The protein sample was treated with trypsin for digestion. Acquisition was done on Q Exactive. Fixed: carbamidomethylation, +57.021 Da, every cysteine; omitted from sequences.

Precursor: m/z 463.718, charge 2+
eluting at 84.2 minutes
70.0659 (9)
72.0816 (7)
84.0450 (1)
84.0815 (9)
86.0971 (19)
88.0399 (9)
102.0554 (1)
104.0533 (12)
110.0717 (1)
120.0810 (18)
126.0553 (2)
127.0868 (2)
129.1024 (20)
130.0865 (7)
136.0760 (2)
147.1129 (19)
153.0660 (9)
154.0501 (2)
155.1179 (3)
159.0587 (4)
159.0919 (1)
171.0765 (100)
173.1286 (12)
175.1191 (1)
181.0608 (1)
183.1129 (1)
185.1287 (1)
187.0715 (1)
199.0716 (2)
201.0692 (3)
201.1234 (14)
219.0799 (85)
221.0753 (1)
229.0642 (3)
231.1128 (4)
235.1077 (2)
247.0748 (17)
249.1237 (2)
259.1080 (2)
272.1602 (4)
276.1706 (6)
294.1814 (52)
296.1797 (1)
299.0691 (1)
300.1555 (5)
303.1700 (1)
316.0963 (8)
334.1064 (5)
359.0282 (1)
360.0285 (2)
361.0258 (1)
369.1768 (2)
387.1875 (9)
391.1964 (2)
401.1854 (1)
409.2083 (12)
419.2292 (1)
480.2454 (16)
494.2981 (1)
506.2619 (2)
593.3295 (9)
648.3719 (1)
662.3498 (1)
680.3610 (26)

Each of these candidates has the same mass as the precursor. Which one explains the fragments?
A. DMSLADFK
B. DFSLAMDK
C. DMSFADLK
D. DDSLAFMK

DMSLADFK (A). How many b and y ions does each candidate match? 8 for A, 1 for B, 5 for C and 1 for D.

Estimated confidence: 0.99
Fragment assignments: 84.08: imm K-NH3 | 86.10: imm L/I | 88.04: a1 | 104.05: imm M | 120.08: imm F | 129.10: y1-H2O | 130.09: y1-NH3 | 147.11: y1 | 173.13: int. SL-CO | 183.11: int. SL-H2O | 185.13: int. LA | 187.07: int. AD | 201.12: int. SL | 219.08: a2 | 229.06: b2-H2O | 247.07: b2 | 272.16: int. SLA | 276.17: y2-H2O | 294.18: y2 | 300.16: int. LAD | 316.10: b3-H2O | 334.11: b3 | 387.19: int. SLAD | 391.20: y3-H2O | 409.21: y3 | 480.25: y4 | 593.33: y5 | 662.35: y6-H2O | 680.36: y6